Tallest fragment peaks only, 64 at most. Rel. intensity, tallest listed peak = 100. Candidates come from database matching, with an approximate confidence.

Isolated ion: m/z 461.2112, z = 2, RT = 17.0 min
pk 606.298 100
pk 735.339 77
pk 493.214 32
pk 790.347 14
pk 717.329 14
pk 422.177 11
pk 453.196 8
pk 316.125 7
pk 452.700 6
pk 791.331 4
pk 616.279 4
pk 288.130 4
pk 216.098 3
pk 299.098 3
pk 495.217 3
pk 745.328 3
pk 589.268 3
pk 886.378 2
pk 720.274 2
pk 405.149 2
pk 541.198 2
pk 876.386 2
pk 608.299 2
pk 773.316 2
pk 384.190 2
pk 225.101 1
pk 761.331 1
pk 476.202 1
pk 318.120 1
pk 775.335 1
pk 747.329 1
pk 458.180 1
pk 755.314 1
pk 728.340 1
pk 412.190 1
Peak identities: {"a2": 288.130, "b2": 316.125, "y2-NH3": 318.120, "y3-NH3": 405.149, "y3": 422.177, "precursor-NH3²⁺": 452.700, "y4": 493.214, "y5-NH3": 589.268, "y5": 606.298, "y6-H2O": 717.329, "y6": 735.339}
Call: WELASC[Carbamidomethyl]R
Reliability: 99%
Next best: none in contention
Mods: carbamidomethylation on C6; Chemical formula: C39H60N12O12S; Theoretical neutral mass: 920.4174 Da; Explained intensity: 79%; Cleavages seen: 4 of 6; From protein: Guanine nucleotide-binding protein subunit beta-like protein (PDIGIT_LOCUS3301, A0A9W4U5K9); Protein positions: 177-183; Measured neutral mass: 920.408 Da; Termini: one end was not made by the enzyme

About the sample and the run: Taxon: Periconia digitata. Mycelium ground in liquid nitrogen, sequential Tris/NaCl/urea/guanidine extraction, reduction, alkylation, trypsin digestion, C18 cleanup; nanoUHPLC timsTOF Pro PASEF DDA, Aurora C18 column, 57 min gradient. Recorded for this sample: strain: Y3 (CNCM I-4278); material: mycelium. The digesting enzyme was trypsin. Recorded on timsTOF Pro.